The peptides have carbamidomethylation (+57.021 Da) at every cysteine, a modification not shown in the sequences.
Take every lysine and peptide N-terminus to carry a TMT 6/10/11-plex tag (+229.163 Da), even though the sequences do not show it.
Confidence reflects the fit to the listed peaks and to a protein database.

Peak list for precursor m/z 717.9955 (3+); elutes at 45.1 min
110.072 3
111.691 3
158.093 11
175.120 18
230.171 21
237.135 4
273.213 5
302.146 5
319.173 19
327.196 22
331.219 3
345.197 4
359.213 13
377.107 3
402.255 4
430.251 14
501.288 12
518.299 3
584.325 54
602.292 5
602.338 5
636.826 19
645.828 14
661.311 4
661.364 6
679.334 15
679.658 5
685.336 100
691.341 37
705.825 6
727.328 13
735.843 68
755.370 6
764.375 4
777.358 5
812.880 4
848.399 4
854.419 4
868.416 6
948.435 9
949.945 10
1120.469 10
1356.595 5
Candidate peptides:
1. EAAT[Phospho]PPREQTCGPEGSR (99%)
PTMs: phosphorylation on T4
Chemical formula: C81[13C]4H140N26[15N]O34PS
Bond coverage: 8 of 16
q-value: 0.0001
From protein: ubiquitinyl hydrolase 1 (Usp35, M0QWN7)
Species: Mus musculus
Observed mass: 2150.965 Da
Order not shown by the fragments: P5-R7, E8-C11, G12-E14, G15-S16
Marked peaks: y1-NH3 at 158.09; y1 at 175.12; intact tag at 230.17; y3-NH3 at 302.15; y3 at 319.17; a1 at 331.22; b1 at 359.21; a2 at 402.26; b2 at 430.25; b3 at 501.29; b4-H3PO4 at 584.33; y6 at 602.29; precursor-H3PO4^3 at 685.34; y13-NH3^2 at 727.33; y13^2 at 735.84; b12-H3PO4^2 at 755.37; y14-H3PO4^2 at 777.36; y15-H3PO4^2 at 812.88; y16-H3PO4^2 at 848.40; b14-H3PO4^2 at 868.42; y10 at 1120.47; y12-NH3 at 1356.60

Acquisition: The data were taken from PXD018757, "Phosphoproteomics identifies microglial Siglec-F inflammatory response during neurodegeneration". The sample under study is from Mus musculus. Recorded for this sample: method: TMT labelled, phosphopeptide enrichment, LC-MS/MS. The digesting enzyme was trypsin. The method of fragmentation was HCD.